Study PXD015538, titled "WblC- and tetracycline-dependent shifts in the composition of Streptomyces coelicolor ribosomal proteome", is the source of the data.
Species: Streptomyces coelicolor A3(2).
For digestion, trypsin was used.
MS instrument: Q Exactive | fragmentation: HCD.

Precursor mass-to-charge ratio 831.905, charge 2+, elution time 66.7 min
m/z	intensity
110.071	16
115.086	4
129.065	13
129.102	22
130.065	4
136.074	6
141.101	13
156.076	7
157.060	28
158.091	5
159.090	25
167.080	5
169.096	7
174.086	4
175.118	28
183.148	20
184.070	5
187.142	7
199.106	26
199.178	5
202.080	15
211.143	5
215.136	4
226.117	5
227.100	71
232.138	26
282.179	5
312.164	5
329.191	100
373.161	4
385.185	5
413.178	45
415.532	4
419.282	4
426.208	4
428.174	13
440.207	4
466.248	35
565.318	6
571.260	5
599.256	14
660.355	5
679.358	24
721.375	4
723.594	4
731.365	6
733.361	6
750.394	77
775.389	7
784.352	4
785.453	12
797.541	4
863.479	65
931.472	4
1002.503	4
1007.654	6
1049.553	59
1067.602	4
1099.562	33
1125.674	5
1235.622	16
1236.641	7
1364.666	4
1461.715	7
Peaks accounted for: y3 at 329.191; y7 at 750.394; internal PE at 227.100; y8 at 863.479; y9 at 1049.553; internal PEW at 413.178; y4 at 466.248; y1 at 175.118; internal PE-CO at 199.106; y2 at 232.138; imm W at 159.090; y6 at 679.358; y10 at 1235.622; imm H at 110.071; b2 at 202.080; internal PEWW at 599.256; b4 at 428.174; y12 at 1461.715; y12++ at 731.365; y7-NH3 at 733.361; y5 at 565.318; b2-H2O at 184.070; y3-NH3 at 312.164; y1-NH3 at 158.091; a2 at 174.086; y11 at 1364.666; internal WW at 373.161
Interpretation: (+57.02)-GSPEWWIANVHPGR (more likely than not, 70%)